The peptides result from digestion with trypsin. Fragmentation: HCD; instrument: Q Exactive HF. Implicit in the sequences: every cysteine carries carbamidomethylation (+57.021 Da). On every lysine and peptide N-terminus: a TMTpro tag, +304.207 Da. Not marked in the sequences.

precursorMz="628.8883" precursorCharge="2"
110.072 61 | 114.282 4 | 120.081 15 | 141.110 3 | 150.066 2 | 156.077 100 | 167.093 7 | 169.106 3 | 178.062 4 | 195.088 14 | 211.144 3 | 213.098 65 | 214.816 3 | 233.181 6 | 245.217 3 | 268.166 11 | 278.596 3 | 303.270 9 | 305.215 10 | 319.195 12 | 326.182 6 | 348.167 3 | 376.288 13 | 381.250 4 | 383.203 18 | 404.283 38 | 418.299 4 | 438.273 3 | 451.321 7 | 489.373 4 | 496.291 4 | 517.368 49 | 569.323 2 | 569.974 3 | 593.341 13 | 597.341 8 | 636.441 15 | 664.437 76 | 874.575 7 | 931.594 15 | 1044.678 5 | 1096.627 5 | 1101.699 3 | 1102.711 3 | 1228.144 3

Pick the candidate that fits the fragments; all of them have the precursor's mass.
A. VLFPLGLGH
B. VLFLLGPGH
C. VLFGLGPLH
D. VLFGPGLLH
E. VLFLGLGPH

A, that is, VLFPLGLGH.

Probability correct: 0.99
Fragment annotation: y1+ (156.077) | b3+ (664.437) | y2+ (213.098) | imm. H (110.072) | b2+ (517.368) | b1+ (404.283) | y4+ (383.203) | imm. F (120.081) | b6+ (931.594) | a3+ (636.441) | y2-H2O+ (195.088) | y6+ (593.341) | a1+ (376.288) | int PLG (268.166) | whole tag (305.215) | b5+ (874.575) | y3+ (326.182) | b7+ (1044.678) | a2+ (489.373) | y5+ (496.291) | int PLGL (381.250) | b8+ M+1 (1102.711) | b8+ (1101.699) | int PL (211.144) | int PLGLG (438.273)